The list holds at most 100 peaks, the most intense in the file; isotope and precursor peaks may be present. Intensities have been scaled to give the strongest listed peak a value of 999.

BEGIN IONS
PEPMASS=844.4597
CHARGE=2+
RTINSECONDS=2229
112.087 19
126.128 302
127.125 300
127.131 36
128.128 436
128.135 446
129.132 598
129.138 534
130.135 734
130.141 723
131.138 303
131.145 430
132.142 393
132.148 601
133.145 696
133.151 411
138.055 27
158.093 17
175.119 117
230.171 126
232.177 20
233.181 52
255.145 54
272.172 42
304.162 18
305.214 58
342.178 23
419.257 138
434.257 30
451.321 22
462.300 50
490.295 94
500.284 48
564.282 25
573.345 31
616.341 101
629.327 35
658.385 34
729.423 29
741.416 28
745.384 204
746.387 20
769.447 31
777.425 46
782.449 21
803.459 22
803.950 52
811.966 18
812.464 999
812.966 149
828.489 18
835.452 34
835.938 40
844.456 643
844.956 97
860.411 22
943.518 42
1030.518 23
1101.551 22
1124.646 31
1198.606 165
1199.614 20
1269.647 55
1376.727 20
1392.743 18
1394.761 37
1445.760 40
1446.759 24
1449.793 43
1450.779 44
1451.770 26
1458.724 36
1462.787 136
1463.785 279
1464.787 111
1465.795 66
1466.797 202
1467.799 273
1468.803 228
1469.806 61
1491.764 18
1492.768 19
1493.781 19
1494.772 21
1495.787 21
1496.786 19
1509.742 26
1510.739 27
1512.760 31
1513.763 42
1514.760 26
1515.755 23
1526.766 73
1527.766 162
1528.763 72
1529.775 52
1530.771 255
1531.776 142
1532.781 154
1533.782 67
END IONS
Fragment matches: 175.119 -> y1 +R, 272.172 -> y2 +P, 616.341 -> y6, 745.384 -> y7 +E, 860.411 -> y8 +D, 1030.518 -> y10 +AV, 1101.551 -> y11 +A, 1198.606 -> y12 +P, 1269.647 -> y13 +A, 419.257 -> b1 +[TMTpro]-N, 490.295 -> b2 +A, 658.385 -> b4 +PA, 729.423 -> b5 +A, 828.489 -> b6 +V, 943.518 -> b7 +D, 158.093 -> y1-NH3, 255.145 -> y2-NH3, 342.178 -> y3-NH3, 462.300 -> a2, 835.452 -> precursor-H2O^2, 835.938 -> precursor-NH3^2, 844.456 -> precursor^2, 112.087 -> immonium R-NH3, 305.214 -> cleaved tag, 126.128 -> reporter ion, 127.125 -> reporter ion, 127.131 -> reporter ion, 128.128 -> reporter ion, 128.135 -> reporter ion, 129.132 -> reporter ion, 129.138 -> reporter ion, 130.135 -> reporter ion, 130.141 -> reporter ion, 131.138 -> reporter ion, 131.145 -> reporter ion, 132.142 -> reporter ion, 132.148 -> reporter ion, 133.145 -> reporter ion, 133.151 -> reporter ion, 746.387 -> y7 M+1, 844.956 -> precursor^2 M+1, 1199.614 -> y12 M+1
Peptide call: [TMTpro]-NAPAAVDEGSISPR (probable)
Modified residues: a TMTpro tag on the N-terminus
Chemical formula: C65[13C]7H119N19[15N]2O25
Theoretical neutral mass: 1686.8862 Da
Error: +11.1 ppm
Explained intensity: 66%
Taxon: Homo sapiens
Stretches of unproven order: G9-S12

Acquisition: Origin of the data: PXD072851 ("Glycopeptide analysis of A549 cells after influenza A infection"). Conditions of this sample: organism: Homo sapiens; influenza A virus; strain: A549; material: cells; fraction: F14. Proteins were proteolysed with trypsin. The method of fragmentation was HCD.